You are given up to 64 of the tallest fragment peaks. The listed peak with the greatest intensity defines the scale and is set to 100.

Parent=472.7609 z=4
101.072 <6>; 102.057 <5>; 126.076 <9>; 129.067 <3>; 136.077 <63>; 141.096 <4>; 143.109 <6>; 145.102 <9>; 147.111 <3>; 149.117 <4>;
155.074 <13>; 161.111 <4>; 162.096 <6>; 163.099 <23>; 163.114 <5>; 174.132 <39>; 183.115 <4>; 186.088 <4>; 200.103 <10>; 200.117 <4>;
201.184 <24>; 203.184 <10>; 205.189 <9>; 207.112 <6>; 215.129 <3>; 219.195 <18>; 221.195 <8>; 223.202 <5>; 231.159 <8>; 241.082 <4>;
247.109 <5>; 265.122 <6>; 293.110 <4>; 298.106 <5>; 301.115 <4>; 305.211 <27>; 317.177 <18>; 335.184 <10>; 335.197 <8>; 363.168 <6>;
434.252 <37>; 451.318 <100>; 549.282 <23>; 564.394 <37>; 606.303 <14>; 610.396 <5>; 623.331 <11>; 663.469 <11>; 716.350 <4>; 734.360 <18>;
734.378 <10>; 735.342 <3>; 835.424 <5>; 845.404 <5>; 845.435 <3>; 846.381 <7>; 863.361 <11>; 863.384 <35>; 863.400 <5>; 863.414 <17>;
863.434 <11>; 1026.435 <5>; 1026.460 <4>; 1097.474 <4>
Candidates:
1. [+304.2054]-EDGQEYAQVIK[+304.2054] 0.99
PTMs: an iTRAQ 8-plex tag on the N-terminus and an iTRAQ 8-plex tag on K11
Elemental formula: C69[13C]14H134N20[15N]2O27
Theoretical neutral mass: 1887.0199 Da
Precursor error: -2.9 ppm
Matched intensity: 48%
Backbone bonds with an ion: 9 of 10
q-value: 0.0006
Protein match: Eukaryotic translation initiation factor 4C (EIF1AY, A0ABI7VX83)
Position in protein: 30-40
Taxon: Felis catus
Measured neutral mass: 1887.014 Da
Residues whose order the peaks leave open: A7-Q8
Annotation:
101.072 <6> immonium Q; 102.057 <5> ?; 126.076 <9> ?; 129.067 <3> ?; 136.077 <63> immonium Y; 141.096 <4> ?; 143.109 <6> ?; 145.102 <9> ?; 147.111 <3> ?; 149.117 <4> ?;
155.074 <13> ?; 161.111 <4> ?; 162.096 <6> ?; 163.099 <23> ?; 163.114 <5> ?; 174.132 <39> ?; 183.115 <4> ?; 186.088 <4> int GQ; 200.103 <10> int AQ; 200.117 <4> ?;
201.184 <24> ?; 203.184 <10> ?; 205.189 <9> ?; 207.112 <6> ?; 215.129 <3> ?; 219.195 <18> ?; 221.195 <8> ?; 223.202 <5> ?; 231.159 <8> ?; 241.082 <4> ?;
247.109 <5> ?; 265.122 <6> ?; 293.110 <4> int EY; 298.106 <5> ?; 301.115 <4> int DGQ; 305.211 <27> intact tag; 317.177 <18> ?; 335.184 <10> ?; 335.197 <8> ?; 363.168 <6> ?;
434.252 <37> b1; 451.318 <100> y1; 549.282 <23> b2; 564.394 <37> y2; 606.303 <14> b3; 610.396 <5> ?; 623.331 <11> ?; 663.469 <11> y3; 716.350 <4> b4-H2O; 734.360 <18> b4;
734.378 <10> ?; 735.342 <3> ?; 835.424 <5> ?; 845.404 <5> b5-H2O; 845.435 <3> ?; 846.381 <7> b5-NH3; 863.361 <11> ?; 863.384 <35> ?; 863.400 <5> b5; 863.414 <17> ?;
863.434 <11> ?; 1026.435 <5> ?; 1026.460 <4> b6; 1097.474 <4> ?

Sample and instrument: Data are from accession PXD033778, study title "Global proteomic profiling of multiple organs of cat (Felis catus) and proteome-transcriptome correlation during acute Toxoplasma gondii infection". The sample comes from Felis catus. Sample conditions: time: 7 days post-infection. The proteins underwent trypsin digestion. Instrument used: TripleTOF 5600.